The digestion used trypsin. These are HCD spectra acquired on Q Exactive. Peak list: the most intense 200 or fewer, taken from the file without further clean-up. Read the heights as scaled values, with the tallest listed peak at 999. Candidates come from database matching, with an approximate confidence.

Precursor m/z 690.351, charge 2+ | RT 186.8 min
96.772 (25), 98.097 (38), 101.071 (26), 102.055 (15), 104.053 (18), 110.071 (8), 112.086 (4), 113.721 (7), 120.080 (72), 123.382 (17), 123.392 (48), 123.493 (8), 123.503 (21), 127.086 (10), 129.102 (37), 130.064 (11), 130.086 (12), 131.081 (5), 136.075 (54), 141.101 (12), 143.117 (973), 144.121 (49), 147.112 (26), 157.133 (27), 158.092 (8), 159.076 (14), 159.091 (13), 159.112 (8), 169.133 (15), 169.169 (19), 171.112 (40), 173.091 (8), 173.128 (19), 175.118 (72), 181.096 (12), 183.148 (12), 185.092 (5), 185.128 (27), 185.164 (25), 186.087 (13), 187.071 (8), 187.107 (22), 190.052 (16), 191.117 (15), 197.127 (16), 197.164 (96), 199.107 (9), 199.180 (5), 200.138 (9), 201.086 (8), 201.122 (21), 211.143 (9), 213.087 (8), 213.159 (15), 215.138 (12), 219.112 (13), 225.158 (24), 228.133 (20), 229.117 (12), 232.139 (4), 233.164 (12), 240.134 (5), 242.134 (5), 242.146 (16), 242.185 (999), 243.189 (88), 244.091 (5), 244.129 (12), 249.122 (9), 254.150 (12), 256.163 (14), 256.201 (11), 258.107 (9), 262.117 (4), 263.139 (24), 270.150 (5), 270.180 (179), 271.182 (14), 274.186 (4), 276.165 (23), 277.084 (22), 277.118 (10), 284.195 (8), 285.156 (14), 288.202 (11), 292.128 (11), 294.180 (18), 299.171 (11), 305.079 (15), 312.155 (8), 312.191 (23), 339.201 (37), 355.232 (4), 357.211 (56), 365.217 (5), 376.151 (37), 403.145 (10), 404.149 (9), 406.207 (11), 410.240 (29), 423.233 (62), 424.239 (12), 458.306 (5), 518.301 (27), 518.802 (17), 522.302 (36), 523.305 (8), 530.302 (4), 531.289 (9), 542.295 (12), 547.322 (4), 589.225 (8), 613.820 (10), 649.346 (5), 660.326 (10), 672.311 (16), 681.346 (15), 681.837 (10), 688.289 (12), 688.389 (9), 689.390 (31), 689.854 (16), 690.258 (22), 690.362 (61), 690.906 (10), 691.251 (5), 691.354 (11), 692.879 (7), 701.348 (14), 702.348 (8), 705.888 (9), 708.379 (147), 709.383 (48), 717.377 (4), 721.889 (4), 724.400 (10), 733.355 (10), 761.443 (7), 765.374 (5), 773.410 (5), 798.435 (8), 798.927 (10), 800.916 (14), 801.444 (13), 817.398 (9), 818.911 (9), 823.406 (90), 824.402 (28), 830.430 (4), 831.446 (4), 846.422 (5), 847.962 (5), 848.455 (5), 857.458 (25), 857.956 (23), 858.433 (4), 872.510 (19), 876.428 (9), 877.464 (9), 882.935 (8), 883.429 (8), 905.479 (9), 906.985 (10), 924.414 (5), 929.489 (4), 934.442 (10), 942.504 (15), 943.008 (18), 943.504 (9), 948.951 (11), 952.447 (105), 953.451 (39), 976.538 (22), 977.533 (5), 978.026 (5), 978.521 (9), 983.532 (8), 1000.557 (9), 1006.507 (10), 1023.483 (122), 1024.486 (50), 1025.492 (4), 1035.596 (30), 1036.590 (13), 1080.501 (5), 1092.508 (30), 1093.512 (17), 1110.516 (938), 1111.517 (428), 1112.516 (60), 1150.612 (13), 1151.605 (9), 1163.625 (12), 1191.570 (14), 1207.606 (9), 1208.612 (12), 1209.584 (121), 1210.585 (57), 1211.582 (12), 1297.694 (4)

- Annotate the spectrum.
  175.118 (y1 +R), 276.165 (y2 +T), 423.233 (y3 +F), 522.302 (y4 +V), 708.379 (y5 +W), 823.406 (y6 +D), 952.447 (y7 +E), 1023.483 (y8 +A), 1110.516 (y9 +S), 1209.584 (y10 +V), 171.112 (b1 +[Carbamidomethyl]-L), 270.180 (b2 +V), 357.211 (b3 +S), 672.311 (b6 +AED), 158.092 (y1-NH3), 406.207 (y3-NH3), 934.442 (y7-H2O), 1092.508 (y9-H2O), 1191.570 (y10-H2O), 339.201 (b3-H2O), 410.240 (b4-H2O), 143.117 (a1), 242.185 (a2), 681.346 (parent-H2O++), 681.837 (parent-NH3++), 131.081 (int(SA-CO)), 159.076 (int(SA)), 159.112 (int(VS-CO)), 173.091 (int(AE-CO)), 187.107 (int(VS)), 201.086 (int(AE)), 249.122 (int(FT)), 403.145 (int(SAED)), 102.055 (imm(E)), 112.086 (imm(R-NH3)), 120.080 (imm(F)), 159.091 (imm(W)), 144.121 (a1 13C), 243.189 (a2 13C), 271.182 (b2 13C), 424.239 (y3 13C), 523.305 (y4 13C), 709.383 (y5 13C), 953.451 (y7 13C), 1024.486 (y8 13C), 1025.492 (y8 13C2), 1093.512 (y9-H2O 13C), 1111.517 (y9 13C), 1112.516 (y9 13C2), 1210.585 (y10 13C), 1211.582 (y10 13C2)

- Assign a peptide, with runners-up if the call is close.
    [Carbamidomethyl]-LVSAEDWVFTR: 85%

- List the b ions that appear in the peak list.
  b1, b2, b3 and b6.